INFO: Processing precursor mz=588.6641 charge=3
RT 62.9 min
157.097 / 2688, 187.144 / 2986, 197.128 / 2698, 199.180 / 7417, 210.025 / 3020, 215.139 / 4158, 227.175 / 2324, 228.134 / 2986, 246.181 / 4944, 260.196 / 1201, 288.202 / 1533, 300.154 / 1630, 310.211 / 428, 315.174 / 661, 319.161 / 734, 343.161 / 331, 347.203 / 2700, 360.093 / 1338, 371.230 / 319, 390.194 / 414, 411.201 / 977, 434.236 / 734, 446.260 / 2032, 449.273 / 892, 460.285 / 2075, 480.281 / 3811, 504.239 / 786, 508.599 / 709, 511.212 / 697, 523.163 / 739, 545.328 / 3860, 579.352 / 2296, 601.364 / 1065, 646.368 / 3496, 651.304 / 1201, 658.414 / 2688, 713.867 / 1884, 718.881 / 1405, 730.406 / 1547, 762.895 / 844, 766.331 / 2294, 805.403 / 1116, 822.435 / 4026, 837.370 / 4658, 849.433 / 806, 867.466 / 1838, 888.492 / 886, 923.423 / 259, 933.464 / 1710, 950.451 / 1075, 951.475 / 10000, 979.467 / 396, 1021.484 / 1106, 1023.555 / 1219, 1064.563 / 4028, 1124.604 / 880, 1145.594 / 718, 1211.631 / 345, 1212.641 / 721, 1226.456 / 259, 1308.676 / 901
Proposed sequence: ITLKYDDEKIVAEVK [99%]
Mods: none | Precursor error: -0.7 ppm | Backbone bonds with an ion: 9 of 14 | Observed mass: 1762.970 Da | Residues whose order the peaks leave open: I1-T2, E8-K9, A12-E13, V14-K15
Assignments: 187.144 = a2 | 197.128 = b2-H2O | 215.139 = b2 | 246.181 = y2 | 300.154 = internal-VAE | 310.211 = b3-H2O | 371.230 = internal-EKI | 446.260 = y4 | 449.273 = y8-H2O^2 | 523.163 = internal-YDDE | 545.328 = y5 | 601.364 = b5-H2O | 658.414 = y6 | 718.881 = y12^2 | 849.433 = b7 | 1145.594 = y10 | 1308.676 = y11

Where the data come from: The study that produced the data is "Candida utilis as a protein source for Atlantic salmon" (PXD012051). The origin of the sample is Salmo salar. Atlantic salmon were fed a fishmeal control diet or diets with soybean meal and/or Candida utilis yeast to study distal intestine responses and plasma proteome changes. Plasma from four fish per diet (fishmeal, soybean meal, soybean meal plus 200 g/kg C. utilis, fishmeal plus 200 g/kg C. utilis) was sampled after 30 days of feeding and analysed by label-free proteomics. Sample details: material: blood plasma. Enzyme: trypsin. The instrument used was Q Exactive.